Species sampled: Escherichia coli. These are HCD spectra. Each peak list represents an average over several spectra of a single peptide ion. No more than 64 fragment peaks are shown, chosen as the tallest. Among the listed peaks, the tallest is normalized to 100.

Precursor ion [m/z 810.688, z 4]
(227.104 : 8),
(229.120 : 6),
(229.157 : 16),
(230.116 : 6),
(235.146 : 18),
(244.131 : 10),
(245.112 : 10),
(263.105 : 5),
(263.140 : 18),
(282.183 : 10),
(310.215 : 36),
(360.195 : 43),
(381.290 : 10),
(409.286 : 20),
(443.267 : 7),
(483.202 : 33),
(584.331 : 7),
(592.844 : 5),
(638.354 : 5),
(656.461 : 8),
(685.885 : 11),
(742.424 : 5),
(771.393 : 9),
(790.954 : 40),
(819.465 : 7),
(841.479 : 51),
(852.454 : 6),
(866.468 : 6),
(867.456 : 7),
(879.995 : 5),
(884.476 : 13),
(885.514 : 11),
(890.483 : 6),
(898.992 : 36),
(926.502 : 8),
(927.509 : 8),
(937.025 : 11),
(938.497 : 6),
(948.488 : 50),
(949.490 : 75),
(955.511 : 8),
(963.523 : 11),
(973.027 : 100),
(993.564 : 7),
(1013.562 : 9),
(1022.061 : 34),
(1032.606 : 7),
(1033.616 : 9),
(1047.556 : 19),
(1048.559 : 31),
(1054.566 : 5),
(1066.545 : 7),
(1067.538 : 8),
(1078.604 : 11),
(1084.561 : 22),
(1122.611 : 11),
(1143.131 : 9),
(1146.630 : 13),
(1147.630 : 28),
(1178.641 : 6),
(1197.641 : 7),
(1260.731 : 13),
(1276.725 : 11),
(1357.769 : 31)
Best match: VSLLEDNLAELVFDTPLWLADNDRLVLR (very strong, 99%)
PTMs: none | Backbone bonds with an ion: 14 of 27 | From protein: Selenocysteine-specific elongation factor (selB, P14081) | Location: 297-324 | Species: Escherichia coli
Fragment assignments: 282.18 = b3-18, 443.27 = y7^2, 584.33 = y10-17^2, 592.84 = y10^2, 656.46 = y5, 685.89 = y11^2, 742.42 = y12^2, 771.39 = b7, 790.95 = y13^2, 841.48 = y14^2, 866.47 = b8-18, 867.46 = b8-17, 884.48 = b8, 890.48 = y15-17^2, 898.99 = y15^2, 927.51 = a9, 938.50 = b9-17, 955.51 = b9, 963.52 = y16-18^2, 1022.06 = y17^2, 1047.56 = y27^3, 1054.57 = y9-17, 1066.55 = b10-18, 1067.54 = b10-17, 1078.60 = y18^2, 1084.56 = b10, 1143.13 = y19^2, 1178.64 = y20^2, 1197.64 = b11